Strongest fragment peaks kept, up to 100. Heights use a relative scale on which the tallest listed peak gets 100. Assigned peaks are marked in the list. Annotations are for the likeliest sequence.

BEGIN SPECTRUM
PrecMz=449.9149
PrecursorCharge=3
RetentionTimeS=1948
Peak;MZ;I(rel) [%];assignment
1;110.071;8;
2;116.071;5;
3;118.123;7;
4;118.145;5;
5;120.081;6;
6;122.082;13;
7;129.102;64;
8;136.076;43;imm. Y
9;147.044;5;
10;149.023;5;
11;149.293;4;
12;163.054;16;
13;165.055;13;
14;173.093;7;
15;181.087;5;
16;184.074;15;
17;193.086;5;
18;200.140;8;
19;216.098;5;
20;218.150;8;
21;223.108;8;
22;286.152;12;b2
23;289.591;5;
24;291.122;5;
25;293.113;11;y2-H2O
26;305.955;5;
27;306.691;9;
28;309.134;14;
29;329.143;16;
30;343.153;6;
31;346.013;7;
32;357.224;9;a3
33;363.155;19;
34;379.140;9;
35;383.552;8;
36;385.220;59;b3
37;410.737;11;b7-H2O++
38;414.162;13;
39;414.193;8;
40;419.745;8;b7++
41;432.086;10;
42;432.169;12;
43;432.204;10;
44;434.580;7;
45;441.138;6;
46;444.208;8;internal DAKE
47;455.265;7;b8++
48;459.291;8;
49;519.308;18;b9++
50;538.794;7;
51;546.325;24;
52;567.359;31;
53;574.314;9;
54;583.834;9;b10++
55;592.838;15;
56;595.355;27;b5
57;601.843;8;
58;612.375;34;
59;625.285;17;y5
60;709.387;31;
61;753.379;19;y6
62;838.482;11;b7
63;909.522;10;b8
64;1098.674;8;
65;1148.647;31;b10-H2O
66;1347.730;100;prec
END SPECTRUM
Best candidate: REVPLKDAKEY (confidence 0.99)
Elemental formula: C60H98N16O19 | Mass error: +2.6 ppm | Cleavages seen: 8 of 10 | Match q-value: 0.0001 | Protein match: Ras-related protein Rab-31 (RAB31, Q13636) | Taxon: Homo sapiens | Precursor neutral mass: 1346.723 Da | Order taken from the database: R1-E2, P4-L5

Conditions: Sample organism: Homo sapiens. Experimental condition: material: primary tumor tissue (sigmoid colon); clinical group: colon adenocarcinoma; extract: HLA class I peptides (W6/32 immunoprecipitation). The samples were not digested with a protease. Instrument of acquisition: Orbitrap Ascend.